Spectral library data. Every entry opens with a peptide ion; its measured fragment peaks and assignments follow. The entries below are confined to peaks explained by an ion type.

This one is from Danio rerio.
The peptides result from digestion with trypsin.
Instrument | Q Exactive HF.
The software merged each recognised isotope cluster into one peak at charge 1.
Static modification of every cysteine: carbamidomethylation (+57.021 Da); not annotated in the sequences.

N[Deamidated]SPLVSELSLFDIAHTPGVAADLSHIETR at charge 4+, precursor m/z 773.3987
(2579.299 999) (y24)|(2050.043 751) (b20)|(1365.703 680) (y13)|(1125.577 669) (y21^2)|(2678.389 578) (y25)|
(742.383 487) (y6)|(512.269 424) (b5)|(1112.564 395) (y10)|(217.082 385) (int SE)|(970.492 378) (y8)|
(413.203 318) (b4)|(276.167 308) (y2)|(1041.540 297) (b10)|(2163.132 290) (y20)|(655.352 270) (y5)|
(855.469 249) (y7)|(310.214 224) (int PLV)|(733.878 205) (y14^2)|(518.291 200) (y4)|(395.192 194) (b4-H2O)|
(1466.776 193) (y14)|(282.109 189) (b3-H2O)|(802.416 173) (y15^2)|(951.989 165) (y18^2)|(494.258 158) (b5-H2O)|
(1016.522 156) (b20-H2O^2)|(300.117 153) (b3)|(298.141 152) (int VSE-H2O)|(405.210 151) (y3)|(385.209 140) (a4)|
(829.419 133) (y16-NH3^2)|(428.241 112) (y7^2)|(837.923 109) (y16^2)|(330.167 107) (int SEL)|(952.475 92) (y8-H2O)|
(243.133 87) (int EL)|(328.182 85) (y5^2)|(229.119 70) (int DI)|(526.284 67) (int PLVSE)|(316.149 65) (int VSE)
Match probability: 0.95

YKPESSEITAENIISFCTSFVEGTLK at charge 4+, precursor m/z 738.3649
(793.448 999) (y7)|(646.380 896) (y6)|(880.478 819) (y8)|(981.533 630) (y9)|(1035.506 550) (b9)|
(821.369 523) (b7)|(547.310 497) (y5)|(934.445 438) (b8)|(675.313 378) (b12^2)|(1141.556 358) (y10)|
(292.165 255) (b2)|(643.295 250) (int PESSEI)|(418.266 218) (y4)|(314.207 195) (int IIS)|(1288.623 151) (y11)|
(315.130 129) (int AEN)
Match probability: 0.99

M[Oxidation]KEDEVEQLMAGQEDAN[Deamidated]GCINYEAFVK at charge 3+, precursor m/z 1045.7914
(1315.604 999) (y11)|(1118.504 798) (b9)|(1005.422 728) (b8)|(870.437 661) (y7)|(1200.575 548) (y10)|
(1501.667 450) (y13)|(1320.584 332) (b11)|(1630.705 322) (y14)|(464.289 321) (y4)|(1143.550 320) (y9)|
(748.318 319) (b6)|(1249.550 306) (b10)|(983.530 280) (y8)|(593.328 264) (y5)|(756.393 262) (y6)|
(1386.636 262) (y12)|(877.365 260) (b7)|(393.252 211) (y3)|(246.182 157) (y2)|(1886.804 156) (y17)|
(1815.807 105) (y16)|(1185.550 93) (b10-CH4SO)|(1613.705 88) (y14-NH3)|(258.108 82) (int EQ)|(649.256 77) (b5)|
(813.366 70) (b7-CH4SO)
Match probability: 0.99

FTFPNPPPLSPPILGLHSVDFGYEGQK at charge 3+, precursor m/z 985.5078
(2348.230 999) (y22)|(2251.178 536) (y21)|(1856.953 253) (y17)|(212.104 116) (int PN)|(1129.515 58) (y10)|
(1943.976 56) (y18)|(1077.568 55) (y20^2)|(828.385 52) (y7)|(1266.574 48) (y11)|(378.181 48) (b3-H2O)|
(943.419 35) (y8)|(633.791 32) (y11^2)|(492.281 32) (int PPPLS)|(2330.213 31) (y22-H2O)|(231.113 31) (b2-H2O)|
(249.124 30) (b2)|(1042.489 26) (y9)|(359.172 26) (int FPN)|(332.194 23) (y3)|(1436.684 20) (y13)|
(245.130 19) (int FP)|(979.492 18) (precursor-H2O^3)|(395.231 16) (int PPLS)|(607.291 15) (b5)
Match probability: 0.99